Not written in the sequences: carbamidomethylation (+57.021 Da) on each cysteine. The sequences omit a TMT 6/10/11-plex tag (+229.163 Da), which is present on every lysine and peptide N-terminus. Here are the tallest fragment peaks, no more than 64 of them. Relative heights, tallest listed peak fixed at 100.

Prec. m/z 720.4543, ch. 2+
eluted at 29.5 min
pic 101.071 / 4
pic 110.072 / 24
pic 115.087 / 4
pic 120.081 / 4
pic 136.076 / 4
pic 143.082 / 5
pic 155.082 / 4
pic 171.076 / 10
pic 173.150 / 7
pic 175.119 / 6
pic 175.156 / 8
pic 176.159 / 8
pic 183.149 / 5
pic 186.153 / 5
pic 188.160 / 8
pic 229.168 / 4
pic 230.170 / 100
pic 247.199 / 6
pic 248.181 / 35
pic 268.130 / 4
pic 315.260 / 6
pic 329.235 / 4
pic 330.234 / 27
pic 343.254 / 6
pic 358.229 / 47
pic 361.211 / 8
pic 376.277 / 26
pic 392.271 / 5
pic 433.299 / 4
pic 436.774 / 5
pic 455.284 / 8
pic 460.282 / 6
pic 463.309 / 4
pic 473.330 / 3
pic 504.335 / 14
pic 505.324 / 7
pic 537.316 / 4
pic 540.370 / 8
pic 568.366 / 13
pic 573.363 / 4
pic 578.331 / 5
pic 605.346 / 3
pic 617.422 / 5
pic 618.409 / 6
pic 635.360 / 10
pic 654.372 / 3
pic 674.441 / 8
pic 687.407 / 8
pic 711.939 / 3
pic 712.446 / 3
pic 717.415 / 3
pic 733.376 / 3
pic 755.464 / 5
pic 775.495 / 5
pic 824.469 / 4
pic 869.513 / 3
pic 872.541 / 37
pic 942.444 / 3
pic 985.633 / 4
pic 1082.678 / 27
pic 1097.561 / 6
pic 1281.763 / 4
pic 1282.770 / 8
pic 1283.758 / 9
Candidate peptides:
1. QPLPTGLQK (0.99)
PTMs: only the fixed ones
Monoisotopic mass: 1438.8913 Da
Intensity explained: 54%
Bond coverage: 8 of 8
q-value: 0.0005
Protein's organism: Homo sapiens
Residues whose order the peaks leave open: none
Peak annotations: 101.07 = Q immonium; 230.17 = tag ion; 330.23 = a1; 358.23 = b1; 376.28 = y1; 436.77 = y6(2+); 455.28 = b2; 504.34 = y2; 540.37 = a3; 568.37 = b3; 617.42 = y3; 674.44 = y4; 711.94 = precursor-NH3(2+); 712.45 = precursor-NH3(2+)+i; 775.50 = y5; 872.54 = y6; 985.63 = y7; 1082.68 = y8

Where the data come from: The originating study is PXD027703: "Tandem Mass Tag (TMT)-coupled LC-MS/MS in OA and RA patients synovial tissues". The material is from Homo sapiens. Sample details: run type: fraction series; material: synovial tissue; mixed groups: rheumatoid arthritis pools and osteoarthritis pools; extract: high pH reversed-phase peptide fraction. The sample was digested using trypsin. Spectra were recorded on Q Exactive using HCD fragmentation.